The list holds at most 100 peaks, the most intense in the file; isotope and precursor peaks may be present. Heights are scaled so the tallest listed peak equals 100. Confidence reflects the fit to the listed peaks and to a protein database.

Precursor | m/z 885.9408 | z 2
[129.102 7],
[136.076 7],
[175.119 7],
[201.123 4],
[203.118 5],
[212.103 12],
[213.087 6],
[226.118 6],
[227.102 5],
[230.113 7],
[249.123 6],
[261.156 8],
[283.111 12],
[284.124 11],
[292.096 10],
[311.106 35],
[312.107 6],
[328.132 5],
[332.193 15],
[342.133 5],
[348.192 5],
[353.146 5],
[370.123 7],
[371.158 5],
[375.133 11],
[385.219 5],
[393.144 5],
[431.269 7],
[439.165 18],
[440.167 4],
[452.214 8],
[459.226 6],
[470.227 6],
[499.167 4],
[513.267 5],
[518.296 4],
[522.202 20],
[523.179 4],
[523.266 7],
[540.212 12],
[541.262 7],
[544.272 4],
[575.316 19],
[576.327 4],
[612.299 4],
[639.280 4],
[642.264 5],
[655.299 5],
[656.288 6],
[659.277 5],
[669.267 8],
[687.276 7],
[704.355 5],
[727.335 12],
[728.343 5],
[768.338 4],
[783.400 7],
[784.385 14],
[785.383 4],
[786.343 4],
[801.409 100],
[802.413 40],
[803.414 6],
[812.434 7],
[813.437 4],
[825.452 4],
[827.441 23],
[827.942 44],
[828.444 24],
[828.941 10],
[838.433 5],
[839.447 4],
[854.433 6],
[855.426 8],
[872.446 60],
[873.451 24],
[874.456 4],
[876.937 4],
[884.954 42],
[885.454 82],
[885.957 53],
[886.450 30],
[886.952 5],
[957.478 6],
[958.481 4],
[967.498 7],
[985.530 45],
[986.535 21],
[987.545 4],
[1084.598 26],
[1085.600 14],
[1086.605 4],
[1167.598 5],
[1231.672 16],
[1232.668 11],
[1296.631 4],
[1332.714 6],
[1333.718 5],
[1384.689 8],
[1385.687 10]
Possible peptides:
1. FM[Dioxidation]QTFVLAPEGSVANK (85%)
2. another sequence or form (15%)
Modifications: dioxidation on M2
Molecular formula: C79H123N19O25S
Calculated monoisotopic mass: 1769.8658 Da
Precursor error: +0.7 ppm
Matched intensity: 56%
Bonds covered: 12 of 15
Protein match: Ras GTPase-activating protein-binding protein 1 (G3BP1, Q13283)
Location: 108-123
Species: Homo sapiens
Explained peaks: y(1)-H2O 129.102 | int. QT-H2O 212.103 | int. PE 227.102 | int. QT 230.113 | int. TF 249.123 | y(2) 261.156 | a(2) 283.111 | int. PEG 284.124 | int. M[Dioxidation]Q 292.096 | b(2) 311.106 | b(2) isotope 312.107 | y(3) 332.193 | int. TFV 348.192 | int. PEGS 371.158 | int. M[Dioxidation]QT-H2O 375.133 | int. M[Dioxidation]QT 393.144 | b(3) 439.165 | b(3) isotope 440.167 | int. PEGSV 470.227 | y(5) 518.296 | b(4)-H2O 522.202 | b(4) 540.212 | int. PEGSVA 541.262 | y(6) 575.316 | b(5)-H2O 669.267 | b(5) 687.276 | y(7) 704.355 | b(6)-H2O 768.338 | y(8)-H2O 783.400 | y(8)-NH3 784.385 | y(8)-NH3 isotope 785.383 | b(6) 786.343 | y(8) 801.409 | y(8) isotope 802.413 | y(8) 2nd isotope 803.414 | y(9)-H2O 854.433 | y(9)-NH3 855.426 | y(9) 872.446 | y(9) isotope 873.451 | y(9) 2nd isotope 874.456 | y(10) 985.530 | y(10) isotope 986.535 | y(10) 2nd isotope 987.545 | y(11) 1084.598 | y(11) isotope 1085.600 | y(11) 2nd isotope 1086.605 | y(12) 1231.672 | y(12) isotope 1232.668 | y(13) 1332.714 | y(13) isotope 1333.718

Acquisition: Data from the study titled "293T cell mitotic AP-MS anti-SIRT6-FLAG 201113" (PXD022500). The sample is from Homo sapiens. Paclitaxel-arrested 293T cells lysed, anti-FLAG immunoprecipitation, SDS-PAGE, in-gel tryptic digestion; nano-LC C18 120 min gradient, Q Exactive HF-X DDA, ion trap CID MS/MS; Sequest HT/Proteome Discoverer and SAINT scoring. The sample: strain: HEK293T; material: cells; treatment: paclitaxel (mitotic arrest); time: mitosis; medium: DMEM with 10% fetal bovine serum; extract: anti-FLAG immunoprecipitation, in-gel digest. Protein digestion was performed with trypsin. Peptide fragmentation: HCD.